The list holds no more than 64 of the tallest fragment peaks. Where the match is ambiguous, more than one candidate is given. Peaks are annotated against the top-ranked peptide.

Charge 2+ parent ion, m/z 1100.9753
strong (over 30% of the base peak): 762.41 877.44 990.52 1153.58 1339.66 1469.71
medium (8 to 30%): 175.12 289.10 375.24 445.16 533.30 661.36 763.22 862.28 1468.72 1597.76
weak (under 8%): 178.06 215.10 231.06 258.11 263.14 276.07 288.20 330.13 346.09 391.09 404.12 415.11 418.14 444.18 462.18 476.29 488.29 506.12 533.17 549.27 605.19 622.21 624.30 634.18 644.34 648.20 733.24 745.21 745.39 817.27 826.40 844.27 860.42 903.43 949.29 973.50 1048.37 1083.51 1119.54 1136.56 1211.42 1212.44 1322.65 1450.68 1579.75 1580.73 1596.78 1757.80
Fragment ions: 175.12 is y_1, 288.20 is y_2, 375.24 is y_3, 476.29 is y_4, 533.30 is y_5, 661.36 is y_6, 762.41 is y_7, 877.44 is y_8, 990.52 is y_9, 1153.58 is y_10, 1339.66 is y_11, 1468.72 is y_12, 1596.78 is y_13, 215.10 is b_2, 330.13 is b_3, 445.16 is b_4, 605.19 is b_5, 733.24 is b_6, 862.28 is b_7, 1048.37 is b_8, 1211.42 is b_9, 644.34 is y_6-NH3, 745.39 is y_7-NH3, 860.42 is y_8-NH3, 973.50 is y_9-NH3, 1136.56 is y_10-NH3, 1322.65 is y_11-NH3, 1450.68 is y_12-H2O, 1579.75 is y_13-NH3, 231.06 is internal-DD, 258.11 is internal-QE, 276.07 is internal-DC(+57.02), 289.10 is internal-C(+57.02)Q, 346.09 is internal-DDD, 391.09 is internal-DDC(+57.02), 404.12 is internal-DC(+57.02)Q, 418.14 is internal-C(+57.02)QE, 506.12 is internal-DDDC(+57.02), 533.17 is internal-DC(+57.02)QE
Suggested sequence: VDDDC(+57.02)QEWYLDTQGTSLR
P(correct): 99%
Calculated mass: 2199.9379 Da; Precursor error: -0.8 ppm; Protein's organism: Sordaria macrospora; Observed mass: 2199.936 Da; Stretches of unproven order: V1-D2

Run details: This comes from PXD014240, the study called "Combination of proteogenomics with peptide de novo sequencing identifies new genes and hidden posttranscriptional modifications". The sample was taken from Sordaria macrospora. Conditions of this sample: strain: R19027 (wild type); genotype: wild type; genome: PRJNA391581; material: mycelium; time: 7 days; medium: BMM liquid medium; method: trypsin digestion, pH 8. Enzyme: trypsin.